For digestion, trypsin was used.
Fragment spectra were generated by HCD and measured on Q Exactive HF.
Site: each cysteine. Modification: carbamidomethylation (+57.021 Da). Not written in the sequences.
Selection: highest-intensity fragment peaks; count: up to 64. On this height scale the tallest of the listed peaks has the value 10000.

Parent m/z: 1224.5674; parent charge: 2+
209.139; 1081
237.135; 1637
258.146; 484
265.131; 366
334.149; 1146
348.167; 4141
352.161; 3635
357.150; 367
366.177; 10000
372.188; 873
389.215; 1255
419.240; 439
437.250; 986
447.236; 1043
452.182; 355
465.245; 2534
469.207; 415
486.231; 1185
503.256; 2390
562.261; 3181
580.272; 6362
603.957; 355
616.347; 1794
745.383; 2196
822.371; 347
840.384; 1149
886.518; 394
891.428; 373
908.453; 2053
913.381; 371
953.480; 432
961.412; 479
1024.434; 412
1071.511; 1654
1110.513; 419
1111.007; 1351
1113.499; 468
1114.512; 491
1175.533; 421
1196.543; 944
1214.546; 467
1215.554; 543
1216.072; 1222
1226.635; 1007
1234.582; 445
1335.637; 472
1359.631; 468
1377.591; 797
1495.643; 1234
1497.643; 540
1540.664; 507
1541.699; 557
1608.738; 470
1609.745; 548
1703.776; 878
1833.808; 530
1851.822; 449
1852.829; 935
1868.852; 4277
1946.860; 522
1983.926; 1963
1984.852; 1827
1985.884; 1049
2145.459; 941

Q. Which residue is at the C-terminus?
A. Lysine (K)

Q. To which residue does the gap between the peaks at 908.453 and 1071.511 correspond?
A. The gap is 163.058, which matches tyrosine (Y), residue mass 163.063.

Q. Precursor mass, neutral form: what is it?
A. With 1.00728 as the proton mass, (m/z − 1.00728) × 2 = 2447.120 Da.

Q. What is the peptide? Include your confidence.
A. EVHVDPYLCTYYYEINNQK (99%)

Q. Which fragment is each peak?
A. y3 (389.215) | y4 (503.256) | y5 (616.347) | y6 (745.383) | y7 (908.453) | y8 (1071.511) | y9 (1234.582) | y10 (1335.637) | y11 (1495.643) | y12 (1608.738) | y14 (1868.852) | y17²⁺ (1110.513) | b3 (366.177) | b4 (465.245) | b5 (580.272) | b7 (840.384) | b8 (953.480) | b9 (1113.499) | b10 (1214.546) | b11 (1377.591) | b12 (1540.664) | y2-NH3 (258.146) | y3-NH3 (372.188) | y4-NH3 (486.231) | y7-NH3 (891.428) | y14-NH3 (1851.822) | b3-H2O (348.167) | b4-H2O (447.236) | b5-H2O (562.261) | b7-H2O (822.371) | b10-H2O (1196.543) | b11-H2O (1359.631) | a4 (437.250) | prec-H2O²⁺ (1215.554) | prec-NH3²⁺ (1216.072) | int. VH-CO (209.139) | int. VH (237.135) | int. HVD (352.161) | int. NNQ (357.150) | b9 M+1 (1114.512) | y12 M+1 (1609.745) | y14-NH3 M+1 (1852.829)

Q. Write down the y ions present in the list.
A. y3, y4, y5, y6, y7, y8, y9, y10, y11, y12, y14 and y17.

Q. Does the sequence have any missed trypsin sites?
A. Zero missed sites.

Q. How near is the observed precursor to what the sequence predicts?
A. By calculation the m/z is 1224.5625, which means an error of +4.0 ppm.